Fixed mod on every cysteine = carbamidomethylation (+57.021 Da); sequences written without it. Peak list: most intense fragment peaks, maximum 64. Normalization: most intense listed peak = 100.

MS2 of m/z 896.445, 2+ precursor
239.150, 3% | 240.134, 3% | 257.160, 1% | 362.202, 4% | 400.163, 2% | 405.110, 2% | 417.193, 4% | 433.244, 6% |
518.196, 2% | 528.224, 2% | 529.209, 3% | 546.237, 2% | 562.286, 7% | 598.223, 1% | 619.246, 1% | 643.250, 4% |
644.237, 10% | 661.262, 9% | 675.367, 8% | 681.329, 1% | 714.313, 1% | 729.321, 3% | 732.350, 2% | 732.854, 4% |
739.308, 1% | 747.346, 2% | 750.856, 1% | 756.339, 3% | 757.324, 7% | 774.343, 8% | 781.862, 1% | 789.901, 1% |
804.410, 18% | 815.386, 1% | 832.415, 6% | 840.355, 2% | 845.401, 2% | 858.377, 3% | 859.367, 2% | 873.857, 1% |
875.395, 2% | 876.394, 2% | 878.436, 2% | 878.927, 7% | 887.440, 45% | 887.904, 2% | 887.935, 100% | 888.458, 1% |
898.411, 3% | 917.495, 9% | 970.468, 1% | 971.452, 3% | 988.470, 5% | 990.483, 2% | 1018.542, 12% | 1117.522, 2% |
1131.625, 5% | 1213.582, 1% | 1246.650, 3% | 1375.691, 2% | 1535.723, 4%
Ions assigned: 239.150 -> b2-H2O, 240.134 -> b2-NH3, 257.160 -> b2, 362.202 -> y3, 400.163 -> b3-NH3, 405.110 -> internal CED, 417.193 -> b3, 433.244 -> y4, 528.224 -> b4-H2O, 529.209 -> b4-NH3, 546.237 -> b4, 562.286 -> y5, 643.250 -> b5-H2O, 644.237 -> b5-NH3, 661.262 -> b5, 675.367 -> y6, 750.856 -> b13-NH3^2, 756.339 -> b6-H2O, 757.324 -> b6-NH3, 774.343 -> b6, 804.410 -> y7, 832.415 -> y14^2, 858.377 -> b7-NH3, 875.395 -> b7, 876.394 -> b7+i, 887.440 -> precursor-H2O^2, 887.935 -> precursor-NH3^2, 917.495 -> y8, 970.468 -> b8-H2O, 971.452 -> b8-NH3, 988.470 -> b8, 1018.542 -> y9, 1117.522 -> b9, 1131.625 -> y10, 1213.582 -> b10-NH3, 1246.650 -> y11, 1375.691 -> y12, 1535.723 -> y13
Putative peptide: QKCEDITIELEASQK
How sure: 0.99
Mods: only the fixed ones
Monoisotopic mass: 1790.8720 Da
Share of listed intensity explained: 88%
Cleavages seen: 12 of 14
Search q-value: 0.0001
Measured neutral mass: 1790.875 Da

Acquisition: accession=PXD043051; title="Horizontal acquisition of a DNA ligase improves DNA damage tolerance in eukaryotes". Sample source (organism): Adineta vaga. Conditions of this sample: material: whole animal soluble protein extract. Proteolysis was carried out with trypsin. Mass spectrometer: timsTOF Pro.